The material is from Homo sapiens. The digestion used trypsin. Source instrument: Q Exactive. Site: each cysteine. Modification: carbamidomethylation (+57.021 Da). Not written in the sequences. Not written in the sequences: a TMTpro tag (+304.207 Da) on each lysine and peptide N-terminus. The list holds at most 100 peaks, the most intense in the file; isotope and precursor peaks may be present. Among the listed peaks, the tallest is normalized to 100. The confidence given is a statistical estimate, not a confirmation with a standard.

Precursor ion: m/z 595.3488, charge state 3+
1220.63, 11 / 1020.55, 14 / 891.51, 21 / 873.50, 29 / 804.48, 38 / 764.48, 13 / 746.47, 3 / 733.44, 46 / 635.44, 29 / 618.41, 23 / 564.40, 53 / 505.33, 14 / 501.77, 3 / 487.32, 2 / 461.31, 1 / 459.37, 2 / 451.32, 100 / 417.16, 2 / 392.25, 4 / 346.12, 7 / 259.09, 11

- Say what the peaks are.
  y1 +K (451.32) | y2 +I (564.40) | y3 +A (635.44) | y4 +E (764.48) | b1 +S (392.25) | b2 +L (505.33) | b3 +L (618.41) | b4 +D (733.44) | b5 +A (804.48) | b6 +S (891.51) | b7 +E (1020.55) | b9 +EA (1220.63) | y4-H2O (746.47) | b2-H2O (487.32) | b6-H2O (873.50) | int EE (259.09) | int SEE (346.12) | int ASEE (417.16)

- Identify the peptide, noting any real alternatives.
  #1 SLLDASEEAIK - 0.99

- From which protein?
  Vinculin (VCL, P18206), residues 721 to 731.

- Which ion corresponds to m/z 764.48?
  m/z 764.48 is due to y4, that is, the last 4 residues (EAIK), charge 1+.

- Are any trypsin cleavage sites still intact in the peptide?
  No, none.